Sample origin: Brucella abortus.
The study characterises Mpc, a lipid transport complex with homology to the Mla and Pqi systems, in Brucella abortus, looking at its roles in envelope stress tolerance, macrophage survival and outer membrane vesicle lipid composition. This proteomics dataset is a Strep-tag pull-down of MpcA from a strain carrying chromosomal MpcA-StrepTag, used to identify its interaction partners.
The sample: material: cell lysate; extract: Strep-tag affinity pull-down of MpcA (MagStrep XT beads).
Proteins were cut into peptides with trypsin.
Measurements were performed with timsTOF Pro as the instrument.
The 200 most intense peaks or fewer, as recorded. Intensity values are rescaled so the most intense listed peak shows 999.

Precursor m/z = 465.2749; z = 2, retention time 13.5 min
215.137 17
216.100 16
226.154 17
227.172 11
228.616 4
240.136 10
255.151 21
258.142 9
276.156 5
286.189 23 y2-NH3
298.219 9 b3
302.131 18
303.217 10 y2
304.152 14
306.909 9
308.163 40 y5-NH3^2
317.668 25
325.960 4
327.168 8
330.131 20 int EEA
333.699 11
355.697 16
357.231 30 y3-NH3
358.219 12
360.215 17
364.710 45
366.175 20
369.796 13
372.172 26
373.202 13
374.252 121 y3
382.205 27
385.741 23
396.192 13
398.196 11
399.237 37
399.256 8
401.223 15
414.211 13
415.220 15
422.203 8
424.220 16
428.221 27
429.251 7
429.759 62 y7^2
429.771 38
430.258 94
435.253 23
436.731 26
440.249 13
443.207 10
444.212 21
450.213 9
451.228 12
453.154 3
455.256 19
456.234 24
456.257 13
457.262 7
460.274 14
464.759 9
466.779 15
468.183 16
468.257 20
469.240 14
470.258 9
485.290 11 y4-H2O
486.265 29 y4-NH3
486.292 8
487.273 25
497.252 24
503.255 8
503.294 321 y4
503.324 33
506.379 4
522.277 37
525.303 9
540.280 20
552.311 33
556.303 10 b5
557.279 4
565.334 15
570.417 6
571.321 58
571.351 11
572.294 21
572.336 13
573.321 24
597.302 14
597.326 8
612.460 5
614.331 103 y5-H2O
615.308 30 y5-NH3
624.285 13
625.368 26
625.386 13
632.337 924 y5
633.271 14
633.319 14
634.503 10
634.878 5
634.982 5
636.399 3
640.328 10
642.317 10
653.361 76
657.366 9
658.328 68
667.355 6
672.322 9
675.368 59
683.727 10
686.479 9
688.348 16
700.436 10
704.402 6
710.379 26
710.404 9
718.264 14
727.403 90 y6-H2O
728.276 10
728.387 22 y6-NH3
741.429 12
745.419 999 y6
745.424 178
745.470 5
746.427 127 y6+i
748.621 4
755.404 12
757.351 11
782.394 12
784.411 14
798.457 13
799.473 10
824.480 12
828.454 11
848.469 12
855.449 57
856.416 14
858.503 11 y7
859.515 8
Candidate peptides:
#1 ALLEEAKR | confident
Chemical formula: C40H72N12O13; Intensity explained: 57%; Backbone bonds with an ion: 6 of 7; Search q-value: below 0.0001; From protein: ATP synthase subunit b 2 (atpF2, Q2YMC4); Protein positions: 83-90; Protein's organism: Brucella abortus; Observed mass: 928.535 Da; Stretches of unproven order: K7-R8